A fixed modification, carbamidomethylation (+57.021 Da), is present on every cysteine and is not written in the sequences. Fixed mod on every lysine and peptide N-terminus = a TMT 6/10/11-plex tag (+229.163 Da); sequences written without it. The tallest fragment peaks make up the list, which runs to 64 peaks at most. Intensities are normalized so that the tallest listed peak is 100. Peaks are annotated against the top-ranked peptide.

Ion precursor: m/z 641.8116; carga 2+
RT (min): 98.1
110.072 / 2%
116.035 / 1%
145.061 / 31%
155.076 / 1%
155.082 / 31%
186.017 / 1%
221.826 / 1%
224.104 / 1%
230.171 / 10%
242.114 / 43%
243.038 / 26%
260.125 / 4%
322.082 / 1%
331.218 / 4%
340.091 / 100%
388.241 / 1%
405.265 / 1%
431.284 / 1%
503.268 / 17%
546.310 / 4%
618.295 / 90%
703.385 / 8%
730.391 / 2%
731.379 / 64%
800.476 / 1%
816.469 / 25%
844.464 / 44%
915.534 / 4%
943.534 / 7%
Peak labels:
* 186.02 = y1
* 243.04 = y2
* 340.09 = y3
* 331.22 = b1
* 388.24 = b2
* 503.27 = b3
* 618.30 = b4
* 731.38 = b5
* 844.46 = b6
* 943.53 = b7
* 145.06 = y2-H3PO4
* 242.11 = y3-H3PO4
* 322.08 = y3-H2O
* 703.39 = a5
* 816.47 = a6
* 915.53 = a7
* 155.08 = int(PG)
* 230.17 = tag ion
Proposed sequence: TGDDLLVPGS(ph)
Estimated confidence: 0.99
Modifications: phosphorylation on S10 | Monoisotopic mass: 1281.6057 Da | Mass error: +2.3 ppm | Explained intensity: 96% | From protein: Proto-oncogene FRAT1 (Frat1, P70339) | Residues: 265-274 | Stretches of unproven order: none

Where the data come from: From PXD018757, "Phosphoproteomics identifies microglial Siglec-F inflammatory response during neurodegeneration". Taxon: Mus musculus. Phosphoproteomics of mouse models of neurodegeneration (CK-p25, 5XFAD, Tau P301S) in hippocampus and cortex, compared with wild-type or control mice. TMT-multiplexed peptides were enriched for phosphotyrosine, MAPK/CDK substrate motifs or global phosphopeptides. Conditions of this sample: method: TMT labelled, phosphopeptide enrichment, LC-MS/MS. Digestion protease: trypsin. Acquired with HCD fragmentation.